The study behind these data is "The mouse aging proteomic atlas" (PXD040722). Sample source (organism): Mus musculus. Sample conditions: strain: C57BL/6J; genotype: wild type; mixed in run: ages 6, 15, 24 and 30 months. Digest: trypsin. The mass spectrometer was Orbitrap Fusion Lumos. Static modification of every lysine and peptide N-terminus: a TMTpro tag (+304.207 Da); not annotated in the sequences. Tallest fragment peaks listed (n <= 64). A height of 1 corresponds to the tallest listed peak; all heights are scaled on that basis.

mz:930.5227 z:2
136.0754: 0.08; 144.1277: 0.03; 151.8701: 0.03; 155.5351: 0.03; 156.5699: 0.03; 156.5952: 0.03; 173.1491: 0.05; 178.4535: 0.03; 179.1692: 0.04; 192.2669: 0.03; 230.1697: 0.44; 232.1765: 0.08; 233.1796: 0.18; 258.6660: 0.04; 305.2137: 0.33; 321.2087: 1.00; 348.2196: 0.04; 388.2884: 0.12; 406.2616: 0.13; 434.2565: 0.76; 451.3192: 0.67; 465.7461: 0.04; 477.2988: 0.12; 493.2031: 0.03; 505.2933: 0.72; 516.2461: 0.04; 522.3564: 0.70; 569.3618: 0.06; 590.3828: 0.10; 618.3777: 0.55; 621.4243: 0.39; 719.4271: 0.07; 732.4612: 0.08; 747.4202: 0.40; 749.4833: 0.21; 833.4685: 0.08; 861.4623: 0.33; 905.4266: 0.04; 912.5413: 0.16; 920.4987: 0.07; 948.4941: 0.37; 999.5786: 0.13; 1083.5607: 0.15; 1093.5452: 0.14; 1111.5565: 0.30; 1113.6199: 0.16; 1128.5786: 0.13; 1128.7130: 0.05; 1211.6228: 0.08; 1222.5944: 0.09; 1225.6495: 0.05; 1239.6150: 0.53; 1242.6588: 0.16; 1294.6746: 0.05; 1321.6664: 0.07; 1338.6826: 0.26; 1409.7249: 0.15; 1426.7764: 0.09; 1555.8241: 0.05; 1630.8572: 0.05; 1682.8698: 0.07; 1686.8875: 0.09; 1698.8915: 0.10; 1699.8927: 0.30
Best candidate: EAIENSYQVAK (prob. 99%)
Precursor error: +1.2 ppm | Explained intensity: 72% | Backbone bonds with an ion: 10 of 10 | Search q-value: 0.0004 | Protein: Carnitine O-palmitoyltransferase 1, muscle isoform (Cpt1b, Q924X2) | Location: 528-538 | Taxon: Mus musculus | Precursor neutral mass: 1859.031 Da | Order not fixed by the main ion series: none
Labelled peaks:
| m/z | ion |
|---|---|
| 434.2565 | b1 |
| 505.2933 | b2 |
| 522.3564 | y2 |
| 451.3192 | y1 |
| 618.3777 | b3 |
| 1239.6150 | b8 |
| 747.4202 | b4 |
| 621.4243 | y3 |
| 948.4941 | b6 |
| 861.4623 | b5 |
| 305.2137 | whole tag |
| 1111.5565 | b7 |
| 1338.6826 | b9 |
| 749.4833 | y4 |
| 1242.6588 | y8 |
| 1113.6199 | y7 |
| 912.5413 | y5 |
| 1083.5607 | a7 |
| 1409.7249 | b10 |
| 1093.5452 | b7-18 |
| 406.2616 | a1 |
| 999.5786 | y6 |
| 477.2988 | a2 |
| 590.3828 | a3 |
| 1426.7764 | y10 |
| 1222.5944 | b8-17 |
| 136.0754 | imm. Y |
| 1211.6228 | a8 |
| 833.4685 | a5 |
| 732.4612 | y4-17 |
| 719.4271 | a4 |
| 920.4987 | a6 |
| 1321.6664 | b9-17 |
| 493.2031 | int. NSYQ |